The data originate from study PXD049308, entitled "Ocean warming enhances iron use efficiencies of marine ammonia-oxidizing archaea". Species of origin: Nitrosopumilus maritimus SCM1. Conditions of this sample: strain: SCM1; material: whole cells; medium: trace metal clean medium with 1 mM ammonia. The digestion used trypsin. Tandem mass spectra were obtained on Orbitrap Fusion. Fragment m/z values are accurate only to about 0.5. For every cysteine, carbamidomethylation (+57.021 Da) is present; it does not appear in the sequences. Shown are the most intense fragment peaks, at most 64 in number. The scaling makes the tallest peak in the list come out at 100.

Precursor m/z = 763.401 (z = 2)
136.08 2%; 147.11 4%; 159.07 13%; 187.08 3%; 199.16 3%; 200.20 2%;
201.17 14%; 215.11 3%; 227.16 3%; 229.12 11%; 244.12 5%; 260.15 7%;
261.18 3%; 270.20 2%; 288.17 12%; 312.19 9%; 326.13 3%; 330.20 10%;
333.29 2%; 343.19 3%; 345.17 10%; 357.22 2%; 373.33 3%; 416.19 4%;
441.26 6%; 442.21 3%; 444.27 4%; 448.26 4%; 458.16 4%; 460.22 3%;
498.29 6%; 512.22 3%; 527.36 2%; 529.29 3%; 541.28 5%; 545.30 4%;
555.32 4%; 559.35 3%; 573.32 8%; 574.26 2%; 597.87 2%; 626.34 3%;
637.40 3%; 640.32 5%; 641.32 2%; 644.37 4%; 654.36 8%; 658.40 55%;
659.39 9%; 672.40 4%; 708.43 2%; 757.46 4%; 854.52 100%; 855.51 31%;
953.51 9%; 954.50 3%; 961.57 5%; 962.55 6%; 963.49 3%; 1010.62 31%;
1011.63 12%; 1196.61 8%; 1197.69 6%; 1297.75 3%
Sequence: DITWGVPVPLDDAK
Reliability: 99%
Elemental formula: C70H108N16O22; Intensity explained: 74%; Cleavages seen: 10 of 13; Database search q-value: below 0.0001; Protein: Methionine--tRNA ligase (metG, A9A2E8); Precursor neutral mass: 1524.787 Da
Labelled peaks:
  147.11 y1
  159.07 immonium W
  201.17 a2 or y2-NH3
  229.12 b2
  312.19 b3-H2O
  330.20 b3
  333.29 y3
  448.26 y4
  498.29 b4-H2O
  545.30 a5
  555.32 b5-H2O
  573.32 b5
  574.26 b5 isotope
  640.32 y6-H2O
  644.37 a6
  654.36 b6-H2O
  658.40 y6
  659.39 y6 isotope
  672.40 b6
  757.46 y7
  854.52 y8
  855.51 y8 isotope
  953.51 y9
  954.50 y9 isotope
  1010.62 y10
  1011.63 y10 isotope
  1196.61 y11
  1197.69 y11 isotope
  1297.75 y12